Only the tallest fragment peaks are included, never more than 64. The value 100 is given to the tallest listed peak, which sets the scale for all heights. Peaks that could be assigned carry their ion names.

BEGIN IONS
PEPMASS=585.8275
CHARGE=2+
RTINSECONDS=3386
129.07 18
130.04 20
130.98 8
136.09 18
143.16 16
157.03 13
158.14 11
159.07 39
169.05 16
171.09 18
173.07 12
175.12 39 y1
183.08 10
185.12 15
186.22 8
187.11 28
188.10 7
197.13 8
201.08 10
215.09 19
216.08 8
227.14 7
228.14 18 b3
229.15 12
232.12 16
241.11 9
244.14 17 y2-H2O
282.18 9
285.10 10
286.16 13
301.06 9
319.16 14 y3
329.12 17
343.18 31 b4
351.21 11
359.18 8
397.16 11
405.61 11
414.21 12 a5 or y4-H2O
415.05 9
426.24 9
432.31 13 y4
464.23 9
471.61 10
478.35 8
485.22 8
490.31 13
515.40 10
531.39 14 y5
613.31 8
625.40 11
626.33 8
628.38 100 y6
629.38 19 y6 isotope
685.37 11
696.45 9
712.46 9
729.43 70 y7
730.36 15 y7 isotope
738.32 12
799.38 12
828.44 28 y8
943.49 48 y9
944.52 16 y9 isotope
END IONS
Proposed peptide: GGIDVTPVLGSR, 99%
Mass error: +0.0 ppm
Share of listed intensity explained: 43%
Cleavages seen: 8 of 11
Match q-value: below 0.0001
Order not shown by the fragments: G1-I3, G10-S11

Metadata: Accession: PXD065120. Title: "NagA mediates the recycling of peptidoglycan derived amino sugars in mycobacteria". The biological material was derived from Mycolicibacterium smegmatis. Experimental condition: material: whole cells; medium: Middlebrook 7H9; time: mid-exponential phase (OD600 0.8); genotype: nagA deletion mutant. The sample was digested using trypsin. The instrument used was Orbitrap Fusion. Expect fragment mass errors of up to 0.5 m/z.